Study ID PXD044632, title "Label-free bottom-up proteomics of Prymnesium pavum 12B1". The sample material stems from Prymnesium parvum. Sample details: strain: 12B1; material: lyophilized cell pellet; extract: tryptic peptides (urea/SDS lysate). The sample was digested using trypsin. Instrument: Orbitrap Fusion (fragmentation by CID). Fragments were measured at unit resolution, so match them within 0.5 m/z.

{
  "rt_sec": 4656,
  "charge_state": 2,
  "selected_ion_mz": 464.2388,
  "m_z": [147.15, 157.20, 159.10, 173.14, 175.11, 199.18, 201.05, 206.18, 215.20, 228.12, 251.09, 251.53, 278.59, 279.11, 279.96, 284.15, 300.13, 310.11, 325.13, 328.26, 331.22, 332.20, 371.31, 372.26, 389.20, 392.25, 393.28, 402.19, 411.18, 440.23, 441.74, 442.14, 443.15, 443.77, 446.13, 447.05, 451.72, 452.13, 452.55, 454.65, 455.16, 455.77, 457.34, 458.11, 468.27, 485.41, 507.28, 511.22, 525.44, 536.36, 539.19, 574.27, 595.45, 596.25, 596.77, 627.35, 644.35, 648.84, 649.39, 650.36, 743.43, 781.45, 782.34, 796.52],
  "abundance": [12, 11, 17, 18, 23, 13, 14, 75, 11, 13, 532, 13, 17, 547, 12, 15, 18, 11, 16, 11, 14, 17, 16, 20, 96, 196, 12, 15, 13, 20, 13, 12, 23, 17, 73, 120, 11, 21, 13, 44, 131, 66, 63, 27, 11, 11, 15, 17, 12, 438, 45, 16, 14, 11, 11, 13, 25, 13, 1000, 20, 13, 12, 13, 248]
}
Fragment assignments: 389.20 y4, 536.36 y5 +F, 649.39 y6 +I, 796.52 y7 +F, 279.11 b2 +MF, 392.25 b3 +I, 539.19 b4 +F, 251.09 a2, 455.16 p-18^2, 393.28 b3+i, 650.36 y6+i
Match: MFIFGGQK
Match probability: 99%
Other contenders: none in contention
PTMs: none; Molecular formula: C44H66N10O10S; Share of listed intensity explained: 74%; Backbone bonds with an ion: 4 of 7; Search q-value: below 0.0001; Observed mass: 926.463 Da; Order not shown by the fragments: G5-K8